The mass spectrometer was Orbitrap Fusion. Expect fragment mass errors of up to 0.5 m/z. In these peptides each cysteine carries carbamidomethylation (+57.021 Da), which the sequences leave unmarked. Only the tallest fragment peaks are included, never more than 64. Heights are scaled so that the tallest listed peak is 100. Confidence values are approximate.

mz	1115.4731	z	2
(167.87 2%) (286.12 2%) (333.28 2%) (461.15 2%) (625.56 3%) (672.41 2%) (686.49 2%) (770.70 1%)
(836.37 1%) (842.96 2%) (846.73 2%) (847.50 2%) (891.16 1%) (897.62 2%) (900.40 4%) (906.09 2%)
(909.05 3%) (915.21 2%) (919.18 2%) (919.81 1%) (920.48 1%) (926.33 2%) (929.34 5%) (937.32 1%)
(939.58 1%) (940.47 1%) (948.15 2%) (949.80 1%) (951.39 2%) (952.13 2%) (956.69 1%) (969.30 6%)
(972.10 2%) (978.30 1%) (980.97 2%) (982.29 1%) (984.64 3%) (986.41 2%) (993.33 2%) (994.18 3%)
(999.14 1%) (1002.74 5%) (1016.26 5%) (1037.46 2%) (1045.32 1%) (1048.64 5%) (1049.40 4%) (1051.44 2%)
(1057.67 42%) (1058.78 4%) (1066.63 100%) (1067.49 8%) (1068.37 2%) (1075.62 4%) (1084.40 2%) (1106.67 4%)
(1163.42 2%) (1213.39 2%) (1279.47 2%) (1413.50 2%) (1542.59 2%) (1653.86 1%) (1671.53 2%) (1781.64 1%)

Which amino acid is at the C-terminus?
Lysine, written K.

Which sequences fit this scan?
EREKEIS(ph)DDEAEEEKGEK (confidence 99%)

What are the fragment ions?
ion	m/z
precursor-H3PO4++	1066.63
y9	1048.64
precursor-H2O++	1106.67
b15-H3PO4++	900.40
y3	333.28
y4	461.15
b13-H3PO4	1542.59
b17-H3PO4++	993.33
b12-H3PO4	1413.50
y10	1163.42
b14-H3PO4	1671.53
b9-H3PO4	1084.40

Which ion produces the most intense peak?
The signal at m/z 1066.63 corresponds to precursor-H3PO4++, namely the whole peptide after loss of phosphoric acid.

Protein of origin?
Heat shock protein HSP 90-beta (HSP90AB1, P08238), residues 220 to 237.

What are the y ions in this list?
y3, y4, y9 and y10.